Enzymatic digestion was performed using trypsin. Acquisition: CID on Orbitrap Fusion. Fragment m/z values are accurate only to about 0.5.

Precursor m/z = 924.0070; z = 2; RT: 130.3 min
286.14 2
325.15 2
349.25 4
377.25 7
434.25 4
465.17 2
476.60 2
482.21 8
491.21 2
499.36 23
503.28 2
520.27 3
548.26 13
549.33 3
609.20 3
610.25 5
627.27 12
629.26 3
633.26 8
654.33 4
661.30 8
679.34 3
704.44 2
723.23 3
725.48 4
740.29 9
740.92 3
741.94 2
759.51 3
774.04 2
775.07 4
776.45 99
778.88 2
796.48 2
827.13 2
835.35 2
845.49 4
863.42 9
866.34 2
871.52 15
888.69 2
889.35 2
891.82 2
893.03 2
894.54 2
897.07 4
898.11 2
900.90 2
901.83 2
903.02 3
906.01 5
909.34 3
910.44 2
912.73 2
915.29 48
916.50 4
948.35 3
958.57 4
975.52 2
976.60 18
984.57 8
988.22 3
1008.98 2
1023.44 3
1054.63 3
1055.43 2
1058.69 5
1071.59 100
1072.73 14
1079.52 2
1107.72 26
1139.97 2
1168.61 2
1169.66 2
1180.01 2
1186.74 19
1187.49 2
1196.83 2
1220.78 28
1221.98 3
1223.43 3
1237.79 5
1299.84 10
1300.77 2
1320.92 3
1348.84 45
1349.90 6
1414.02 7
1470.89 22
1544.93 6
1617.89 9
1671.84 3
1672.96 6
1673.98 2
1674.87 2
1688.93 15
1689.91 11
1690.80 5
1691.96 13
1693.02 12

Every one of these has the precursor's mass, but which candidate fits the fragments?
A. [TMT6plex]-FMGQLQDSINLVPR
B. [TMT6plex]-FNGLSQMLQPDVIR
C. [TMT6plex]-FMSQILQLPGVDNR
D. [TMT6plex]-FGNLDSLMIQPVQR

Option D.

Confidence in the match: confident
Fragment matches: a1 (349.25); b1 (377.25); b2 (434.25); y4-NH3 (482.21); y4 (499.36); a3 (520.27); b3 (548.26); b3 iso1 (549.33); y5 (627.27); b4 (661.30); y6 (740.29); b5-NH3 (759.51); b5 (776.45); b6-H2O (845.49); b6 (863.42); y7 (871.52); precursor-H2O++ (915.29); b7-H2O (958.57); b7 (976.60); y8 (984.57); y9-NH3 (1054.63); y9 (1071.59); y9 iso1 (1072.73); b8 (1107.72); y10-H2O (1168.61); y10 (1186.74); b9 (1220.78); y11 (1299.84); y11 iso1 (1300.77); b10 (1348.84); b10 iso1 (1349.90); y13 (1470.89); b12 (1544.93); b13 (1672.96); b13 iso1 (1673.98)